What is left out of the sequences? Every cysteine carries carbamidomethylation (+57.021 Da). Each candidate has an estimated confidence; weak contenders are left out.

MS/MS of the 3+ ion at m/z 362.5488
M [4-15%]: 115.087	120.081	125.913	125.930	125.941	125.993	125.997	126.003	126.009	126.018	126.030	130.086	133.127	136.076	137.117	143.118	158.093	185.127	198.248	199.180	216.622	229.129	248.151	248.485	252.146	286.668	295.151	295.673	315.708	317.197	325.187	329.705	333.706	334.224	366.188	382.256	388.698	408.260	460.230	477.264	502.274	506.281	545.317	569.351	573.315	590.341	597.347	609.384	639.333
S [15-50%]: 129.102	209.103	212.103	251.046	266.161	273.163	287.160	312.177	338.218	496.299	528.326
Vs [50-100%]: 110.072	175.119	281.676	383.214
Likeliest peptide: HKPNLIAHR
Certainty: very high
Other candidates: none
Mods: none | Elemental formula: C48H80N18O11 | Monoisotopic mass: 1084.6254 Da | Matched intensity: 54% | Source protein: DNA-binding protein REPIN1 (REPIN1, Q9BWE0) | Residues: 247-255
Assigned peaks:
y3	383.214
immonium H	110.072
y1	175.119
y4	496.299
b5-NH3 2+	287.160
internal PN	212.103
b2	266.161
internal AH	209.103
y2	312.177
internal PNL	325.187
b5	590.341
b5-H2O 2+	286.668
b4-NH3	460.230
y3-NH3	366.188
y2-NH3	295.151
y5	609.384
b2-H2O	248.151
y1-NH3	158.093
b5-NH3	573.315
b5 2+	295.673
internal IA	185.127

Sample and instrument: The biological material was derived from Homo sapiens. Recorded for this sample: strain: DG75; material: Burkitt lymphoma cells; extract: phosphotyrosine enrichment; method: Q Exactive LC-MS/MS. Cleaved with trypsin. Tandem mass spectra were obtained by HCD.